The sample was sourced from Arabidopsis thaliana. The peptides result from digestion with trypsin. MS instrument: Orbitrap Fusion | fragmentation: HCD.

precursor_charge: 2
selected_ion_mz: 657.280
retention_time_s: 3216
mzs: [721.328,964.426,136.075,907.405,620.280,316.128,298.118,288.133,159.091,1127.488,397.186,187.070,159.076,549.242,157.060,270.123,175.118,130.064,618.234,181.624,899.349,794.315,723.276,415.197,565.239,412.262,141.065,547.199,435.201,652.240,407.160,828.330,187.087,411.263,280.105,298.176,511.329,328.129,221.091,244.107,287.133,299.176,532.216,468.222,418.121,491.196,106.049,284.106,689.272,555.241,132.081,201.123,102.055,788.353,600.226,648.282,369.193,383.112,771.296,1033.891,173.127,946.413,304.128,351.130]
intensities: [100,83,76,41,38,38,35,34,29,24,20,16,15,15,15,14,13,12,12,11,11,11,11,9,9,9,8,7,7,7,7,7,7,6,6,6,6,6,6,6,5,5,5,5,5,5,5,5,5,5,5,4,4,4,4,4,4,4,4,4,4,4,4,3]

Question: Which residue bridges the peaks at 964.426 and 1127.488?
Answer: gap=163.062; residue=tyrosine (Y); residue mass=163.063

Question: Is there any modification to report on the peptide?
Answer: No modifications to list.

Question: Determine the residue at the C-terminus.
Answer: Arginine, R.

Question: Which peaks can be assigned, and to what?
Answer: 102.055 (E immonium); 136.075 (Y immonium); 159.076 (a2); 159.091 (W immonium); 175.118 (y1); 187.070 (b2); 221.091 (internal-YG); 244.107 (internal-GW); 270.123 (internal-WT-H2O); 287.133 (y2-NH3); 288.133 (internal-WT); 435.201 (y3); 532.216 (y4-NH3); 549.242 (y4); 555.241 (y9-H2O(2+)); 620.280 (y5); 721.328 (y6); 907.405 (y7); 946.413 (y8-H2O); 964.426 (y8); 1127.488 (y9)

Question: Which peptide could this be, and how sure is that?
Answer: GEYGWTANMER
Match confidence: 99%
Could also be: none

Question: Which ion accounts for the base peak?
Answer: Assignment for m/z 721.328: y6, i.e. the last 6 residues (TANMER), charge 1+.

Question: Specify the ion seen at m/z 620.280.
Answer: mz=620.280; ion=y5; description=the last 5 residues (ANMER), charge 1+